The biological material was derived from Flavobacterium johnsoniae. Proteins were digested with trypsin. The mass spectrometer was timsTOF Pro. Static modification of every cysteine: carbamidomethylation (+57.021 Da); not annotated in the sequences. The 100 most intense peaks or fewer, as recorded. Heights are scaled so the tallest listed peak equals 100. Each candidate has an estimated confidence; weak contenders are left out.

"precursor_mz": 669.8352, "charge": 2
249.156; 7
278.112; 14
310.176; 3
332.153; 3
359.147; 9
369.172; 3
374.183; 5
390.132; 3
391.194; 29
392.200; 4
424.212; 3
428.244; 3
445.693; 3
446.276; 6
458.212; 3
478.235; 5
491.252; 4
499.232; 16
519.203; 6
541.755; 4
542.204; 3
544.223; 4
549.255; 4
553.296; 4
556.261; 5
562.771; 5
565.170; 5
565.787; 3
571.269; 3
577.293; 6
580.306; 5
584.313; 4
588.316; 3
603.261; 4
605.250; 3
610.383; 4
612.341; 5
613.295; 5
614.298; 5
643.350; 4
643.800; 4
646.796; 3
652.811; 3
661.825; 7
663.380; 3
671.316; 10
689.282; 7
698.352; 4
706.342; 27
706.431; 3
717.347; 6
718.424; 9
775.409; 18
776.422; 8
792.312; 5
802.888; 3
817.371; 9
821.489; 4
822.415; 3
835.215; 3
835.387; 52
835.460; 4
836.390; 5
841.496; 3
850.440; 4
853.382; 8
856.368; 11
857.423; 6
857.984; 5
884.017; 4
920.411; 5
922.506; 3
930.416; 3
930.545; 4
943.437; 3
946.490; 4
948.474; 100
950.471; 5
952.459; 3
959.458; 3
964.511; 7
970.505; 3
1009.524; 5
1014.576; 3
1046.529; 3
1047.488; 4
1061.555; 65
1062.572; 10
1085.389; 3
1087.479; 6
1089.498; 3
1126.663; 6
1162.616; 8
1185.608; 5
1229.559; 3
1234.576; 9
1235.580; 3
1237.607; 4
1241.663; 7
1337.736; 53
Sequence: NYILEEMEGLK (confident, 99%)
PTMs: none
Theoretical neutral mass: 1337.6537 Da
Intensity explained: 40%
Bonds covered: 5 of 10
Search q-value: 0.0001
Source protein: 23S rRNA m(5)U-1939 methyltransferase (SAMN05444388_105246, A0A1M5P5U8)
Position in protein: 282-292
Organism: Flavobacterium johnsoniae
Residues whose order the peaks leave open: N1-Y2, M7-K11
Marked peaks: b2 (278.112); internal EEM (390.132); b3 (391.194); b3 isotope (392.200); y4-H2O (428.244); y5 (577.293); y6 (706.342); y7-H2O (817.371); y7 (835.387); y7 isotope (836.390); y8 (948.474); y9 (1061.555)